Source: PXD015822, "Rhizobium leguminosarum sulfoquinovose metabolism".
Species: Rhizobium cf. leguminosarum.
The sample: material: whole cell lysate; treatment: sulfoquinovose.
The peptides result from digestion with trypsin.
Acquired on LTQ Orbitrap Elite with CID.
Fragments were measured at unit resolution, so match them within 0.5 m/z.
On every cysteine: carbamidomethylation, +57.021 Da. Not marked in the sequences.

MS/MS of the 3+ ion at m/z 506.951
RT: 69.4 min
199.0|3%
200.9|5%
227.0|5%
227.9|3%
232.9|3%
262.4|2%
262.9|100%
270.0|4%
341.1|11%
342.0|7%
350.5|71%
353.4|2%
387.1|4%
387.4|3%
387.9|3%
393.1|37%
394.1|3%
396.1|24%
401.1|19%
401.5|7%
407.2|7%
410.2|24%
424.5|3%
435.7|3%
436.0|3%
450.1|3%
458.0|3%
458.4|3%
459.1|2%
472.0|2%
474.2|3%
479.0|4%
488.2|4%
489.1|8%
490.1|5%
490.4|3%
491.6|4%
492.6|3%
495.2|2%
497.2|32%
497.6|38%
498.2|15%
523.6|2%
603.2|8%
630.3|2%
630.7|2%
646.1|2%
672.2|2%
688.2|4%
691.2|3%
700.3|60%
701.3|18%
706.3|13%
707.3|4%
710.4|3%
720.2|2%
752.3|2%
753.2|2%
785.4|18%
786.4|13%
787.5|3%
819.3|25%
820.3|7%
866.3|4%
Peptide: VKDFTDLPEITLK (confidence 99%)
Formula: C70H115N15O22; Theoretical neutral mass: 1517.8341 Da; Observed mass: 1517.831 Da; Residues the ladder does not order: K2-D6, I10-T11, L12-K13
Annotation: {"y6++": 350.5, "b7-H2O++": 401.1, "y7++": 407.2, "b7++": 410.2, "y4": 474.2, "y5": 603.2, "b11++": 630.3, "b6-H2O": 688.2, "y6": 700.3, "y6 M+1": 701.3, "b6": 706.3, "b6 M+1": 707.3, "y12++": 710.4, "b7": 819.3, "b7 M+1": 820.3}